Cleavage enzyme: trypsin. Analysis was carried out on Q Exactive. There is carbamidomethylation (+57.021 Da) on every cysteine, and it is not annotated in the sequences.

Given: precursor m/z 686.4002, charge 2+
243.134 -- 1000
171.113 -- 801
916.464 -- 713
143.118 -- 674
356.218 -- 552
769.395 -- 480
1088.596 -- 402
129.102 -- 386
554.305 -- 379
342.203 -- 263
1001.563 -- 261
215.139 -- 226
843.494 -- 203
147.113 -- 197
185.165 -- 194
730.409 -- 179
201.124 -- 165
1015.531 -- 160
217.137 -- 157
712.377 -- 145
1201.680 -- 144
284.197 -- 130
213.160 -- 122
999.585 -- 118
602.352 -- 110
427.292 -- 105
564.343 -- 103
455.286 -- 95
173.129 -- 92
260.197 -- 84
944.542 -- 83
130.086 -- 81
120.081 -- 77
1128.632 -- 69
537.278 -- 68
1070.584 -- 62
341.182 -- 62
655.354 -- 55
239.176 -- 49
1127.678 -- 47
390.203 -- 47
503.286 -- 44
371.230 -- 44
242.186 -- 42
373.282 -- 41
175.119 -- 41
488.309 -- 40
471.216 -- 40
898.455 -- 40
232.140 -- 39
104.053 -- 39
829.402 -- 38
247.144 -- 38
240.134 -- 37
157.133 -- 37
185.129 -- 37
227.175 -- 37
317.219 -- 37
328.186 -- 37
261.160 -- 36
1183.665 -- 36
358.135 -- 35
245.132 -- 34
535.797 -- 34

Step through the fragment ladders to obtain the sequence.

In neutral form, the 2+ precursor at m/z 686.4002 has a mass of 1370.786 Da.

Here is the y series, read from the C-terminus and starting from water plus a proton (19.018):
y1 147.113: +128.095 = K
y2 260.197: +113.084 = L/I
y3 373.282: +113.085 = L/I
y4 488.309: +115.027 = D
y5 602.352: +114.043 = N
y6 730.409: +128.057 = Q
y7 843.494: +113.085 = L/I
y8 944.542: +101.048 = T
y9 1001.563: +57.021 = G
y10 1088.596: +87.033 = S
y11 1201.680: +113.084 = L/I
Spacing between the final y ion and MH+: 170.11 = maybe A + V, or G + L/I; order not shown

The b series goes from the N-terminus, and its starting value is a proton (1.007):
b2 171.113: +170.106 = maybe A + V, or G + L/I; order not shown
b3 284.197: +113.084 = L/I
b4 371.230: +87.033 = S

These singly charged ions give only part of the sequence: <gap 170.106>LSGTLQNDLLK. Each L may be isoleucine.

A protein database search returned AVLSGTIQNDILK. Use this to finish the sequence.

- AV: calculated 170.106, observed 170.106
The peptide's calculated mass is 1370.777 Da.

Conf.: fairly high
Annotated peaks: 171.113: b2, 143.118: a2, 1088.596: y10, 129.102: y1-H2O, 342.203: DIL internal, 1001.563: y9, 843.494: y7, 147.113: y1, 730.409: y6, 1201.680: y11, 284.197: b3, 602.352: y5, 260.197: y2, 944.542: y8, 130.086: y1-NH3, 1070.584: y10-H2O, 371.230: b4, 242.186: y2-H2O, 373.282: y3, 488.309: y4, 1183.665: y11-H2O, 358.135: QND internal, 535.797: y10-H2O^2+
Another precursor seems to contribute: LELVFGGTPPQGR (2+), giving 175.119: y1, 232.140: y2, 243.134: b2, 356.218: b3, 455.286: b4, 554.305: y5, 655.354: y6, 712.377: y7, 769.395: y8, 916.464: y9, 1015.531: y10